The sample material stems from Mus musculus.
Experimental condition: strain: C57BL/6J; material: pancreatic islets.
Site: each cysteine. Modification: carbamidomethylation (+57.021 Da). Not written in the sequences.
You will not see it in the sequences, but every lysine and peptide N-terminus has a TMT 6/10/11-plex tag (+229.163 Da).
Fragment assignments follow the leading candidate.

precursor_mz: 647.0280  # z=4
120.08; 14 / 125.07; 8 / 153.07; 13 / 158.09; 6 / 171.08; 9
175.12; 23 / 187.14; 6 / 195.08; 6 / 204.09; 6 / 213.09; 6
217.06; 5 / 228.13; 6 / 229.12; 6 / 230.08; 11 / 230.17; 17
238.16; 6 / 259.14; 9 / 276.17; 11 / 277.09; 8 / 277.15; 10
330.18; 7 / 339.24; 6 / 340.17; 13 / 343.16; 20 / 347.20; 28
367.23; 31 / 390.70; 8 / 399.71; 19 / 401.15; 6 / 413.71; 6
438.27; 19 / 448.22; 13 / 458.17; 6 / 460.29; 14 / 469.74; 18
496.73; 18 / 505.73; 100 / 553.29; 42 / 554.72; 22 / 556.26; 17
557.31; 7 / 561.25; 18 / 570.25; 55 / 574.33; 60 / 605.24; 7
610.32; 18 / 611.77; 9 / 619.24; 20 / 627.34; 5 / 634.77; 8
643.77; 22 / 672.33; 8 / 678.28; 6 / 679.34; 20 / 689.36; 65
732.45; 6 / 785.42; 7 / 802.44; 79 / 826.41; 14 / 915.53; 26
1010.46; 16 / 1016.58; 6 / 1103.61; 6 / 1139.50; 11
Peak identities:
120.08: F immonium
158.09: y1-NH3
175.12: y1
228.13: internal NL
229.12: internal LD
230.08: internal DN
230.17: tag ion
259.14: y2-NH3
276.17: y2
277.09: internal EM(ox)
277.15: b3++
330.18: y3-NH3
339.24: a1
340.17: b5-H3PO4++
343.16: internal LDN
347.20: y3
367.23: b1
413.71: b6-H3PO4++
438.27: b2
460.29: y4
553.29: b3
554.72: b8-H3PO4++
557.31: y5-NH3
574.33: y5
610.32: b4
619.24: b9-H3PO4++
672.33: y6-NH3
679.34: b5-H3PO4
689.36: y6
785.42: y7-NH3
802.44: y7
826.41: b6-H3PO4
915.53: y8
1016.58: y9
1103.61: y10
Best hit: HADGS(ph)FS(ph)DEM(ox)STILDNLATR
ID confidence: near certain
Chemical formula: C98[13C]4H164N27[15N]O44P2S
Theoretical neutral mass: 2584.0757 Da
Share of listed intensity explained: 61%
Bond coverage: 14 of 19
Protein's organism: Mus musculus
Order not fixed by the main ion series: S5-M10